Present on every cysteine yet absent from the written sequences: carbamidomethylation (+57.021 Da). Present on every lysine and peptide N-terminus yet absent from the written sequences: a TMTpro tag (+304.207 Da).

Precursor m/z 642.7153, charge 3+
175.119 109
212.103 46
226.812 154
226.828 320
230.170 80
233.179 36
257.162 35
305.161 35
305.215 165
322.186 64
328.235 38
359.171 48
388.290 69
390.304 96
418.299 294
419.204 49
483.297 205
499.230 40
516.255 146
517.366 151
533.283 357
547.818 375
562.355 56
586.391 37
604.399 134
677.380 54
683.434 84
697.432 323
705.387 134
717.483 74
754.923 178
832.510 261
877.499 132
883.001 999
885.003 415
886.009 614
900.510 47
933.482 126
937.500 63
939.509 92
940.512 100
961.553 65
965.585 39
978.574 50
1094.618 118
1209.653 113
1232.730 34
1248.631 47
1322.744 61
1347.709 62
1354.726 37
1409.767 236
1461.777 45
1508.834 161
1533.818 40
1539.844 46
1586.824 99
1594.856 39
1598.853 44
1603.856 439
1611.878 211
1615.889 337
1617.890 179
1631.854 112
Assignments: 175.119 (y1); 322.186 (y2); 533.283 (y4); 965.585 (y5); 483.297 (y5(2+)); 1094.618 (y6); 547.818 (y6(2+)); 1209.653 (y7); 1322.744 (y8); 1409.767 (y9); 705.387 (y9(2+)); 1508.834 (y10); 754.923 (y10(2+)); 418.299 (b1); 517.366 (b2); 604.399 (b3); 717.483 (b4); 832.510 (b5); 961.553 (b6); 697.432 (b7(2+)); 305.161 (y2-NH3); 419.204 (y3-NH3); 516.255 (y4-NH3); 586.391 (b3-H2O); 390.304 (a1); 212.103 (internal PN); 359.171 (internal PNF); 562.355 (internal EK); 677.380 (internal DEK); 305.215 (whole tag)
Ranking:
#1 LVSIDEKPNFR: 0.99
Modifications: only the fixed ones
Calculated mass: 1925.1231 Da
Precursor neutral mass: 1925.124 Da
Order not fixed by the main ion series: P8-N9

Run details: Peptides were produced with trypsin as the protease. Acquisition was done on Orbitrap Fusion Lumos.